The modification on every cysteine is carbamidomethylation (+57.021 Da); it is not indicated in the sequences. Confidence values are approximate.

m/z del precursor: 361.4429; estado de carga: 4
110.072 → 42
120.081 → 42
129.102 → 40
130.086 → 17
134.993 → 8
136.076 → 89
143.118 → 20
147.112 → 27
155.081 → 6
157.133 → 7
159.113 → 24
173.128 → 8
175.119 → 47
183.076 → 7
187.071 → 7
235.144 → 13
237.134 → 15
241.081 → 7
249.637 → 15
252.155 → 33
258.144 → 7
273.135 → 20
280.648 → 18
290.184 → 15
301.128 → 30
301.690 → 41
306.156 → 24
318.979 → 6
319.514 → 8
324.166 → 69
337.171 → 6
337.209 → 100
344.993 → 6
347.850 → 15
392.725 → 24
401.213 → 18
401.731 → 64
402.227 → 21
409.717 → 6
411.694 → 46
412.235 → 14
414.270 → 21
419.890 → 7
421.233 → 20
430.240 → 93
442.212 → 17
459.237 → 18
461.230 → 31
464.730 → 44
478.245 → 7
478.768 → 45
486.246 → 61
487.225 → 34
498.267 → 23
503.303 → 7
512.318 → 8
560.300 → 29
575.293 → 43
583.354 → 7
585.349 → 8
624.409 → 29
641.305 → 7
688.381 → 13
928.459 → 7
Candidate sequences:
#1 SVHYPGEAVATRR - 0.99
PTMs: none
Monoisotopic mass: 1441.7426 Da
Precursor error: -0.1 ppm
Share of listed intensity explained: 56%
Bonds covered: 8 of 12
Marked peaks:
110.072 → 42 = Imm-H
120.081 → 42 = ?
129.102 → 40 = ?
130.086 → 17 = ?
134.993 → 8 = ?
136.076 → 89 = Imm-Y
143.118 → 20 = ?
147.112 → 27 = ?
155.081 → 6 = int(PG)
157.133 → 7 = ?
159.113 → 24 = a(2)
173.128 → 8 = ?
175.119 → 47 = y(1)
183.076 → 7 = ?
187.071 → 7 = int(GE)
235.144 → 13 = ?
237.134 → 15 = int(VH)
241.081 → 7 = ?
249.637 → 15 = ?
252.155 → 33 = y(4)^2
258.144 → 7 = ?
273.135 → 20 = int(HY-CO)
280.648 → 18 = ?
290.184 → 15 = ?
301.128 → 30 = int(HY)
301.690 → 41 = y(5)^2
306.156 → 24 = b(3)-H2O
318.979 → 6 = ?
319.514 → 8 = y(9)^3
324.166 → 69 = b(3)
337.171 → 6 = ?
337.209 → 100 = y(6)^2
344.993 → 6 = ?
347.850 → 15 = ?
392.725 → 24 = y(7)-H2O^2
401.213 → 18 = ?
401.731 → 64 = y(7)^2
402.227 → 21 = ?
409.717 → 6 = ?
411.694 → 46 = ?
412.235 → 14 = ?
414.270 → 21 = ?
419.890 → 7 = ?
421.233 → 20 = y(8)-H2O^2
430.240 → 93 = y(8)^2
442.212 → 17 = ?
459.237 → 18 = a(4)
461.230 → 31 = ?
464.730 → 44 = ?
478.245 → 7 = ?
478.768 → 45 = y(9)^2
486.246 → 61 = ?
487.225 → 34 = b(4)
498.267 → 23 = ?
503.303 → 7 = y(4)
512.318 → 8 = ?
560.300 → 29 = y(10)^2
575.293 → 43 = ?
583.354 → 7 = ?
585.349 → 8 = y(5)-NH3
624.409 → 29 = ?
641.305 → 7 = b(6)
688.381 → 13 = ?
928.459 → 7 = ?

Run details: Sample: Homo sapiens. Proteolysis: trypsin. Fragmentation was carried out by HCD.